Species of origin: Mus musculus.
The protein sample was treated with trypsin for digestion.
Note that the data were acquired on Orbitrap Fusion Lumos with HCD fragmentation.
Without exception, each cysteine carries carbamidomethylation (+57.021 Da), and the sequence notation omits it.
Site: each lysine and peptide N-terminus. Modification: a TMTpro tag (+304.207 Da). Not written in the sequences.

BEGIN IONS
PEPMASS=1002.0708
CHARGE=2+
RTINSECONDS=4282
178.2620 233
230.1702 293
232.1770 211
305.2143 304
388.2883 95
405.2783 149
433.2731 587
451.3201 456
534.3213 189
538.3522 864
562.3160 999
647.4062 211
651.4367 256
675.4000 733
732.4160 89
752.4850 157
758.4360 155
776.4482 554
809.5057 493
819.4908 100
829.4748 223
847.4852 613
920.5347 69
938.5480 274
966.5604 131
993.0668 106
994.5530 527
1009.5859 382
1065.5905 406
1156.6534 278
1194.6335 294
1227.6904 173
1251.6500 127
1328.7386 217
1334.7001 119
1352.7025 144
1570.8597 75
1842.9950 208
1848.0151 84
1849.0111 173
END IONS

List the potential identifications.
QEITAFAEGTISK (99%)

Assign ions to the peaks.
562.3160: b2
538.3522: y2
675.4000: b3
847.4852: b5
433.2731: b1
776.4482: b4
994.5530: b6
809.5057: y5
451.3201: y1
1065.5905: b7
1009.5859: y7
305.2143: whole tag
1194.6335: b8
1156.6534: y8
938.5480: y6
651.4367: y3
829.4748: b5-H2O
1328.7386: y10
647.4062: a3
534.3213: a2
1227.6904: y9
752.4850: y4
758.4360: b4-H2O
405.2783: a1
1352.7025: b10
966.5604: a6
1251.6500: b9
1334.7001: b10-H2O
993.0668: precursor-H2O++
819.4908: a5
1570.8597: y12
920.5347: y6-H2O

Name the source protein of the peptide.
Titin (Ttn, A2ASS6), residues 3756 to 3768.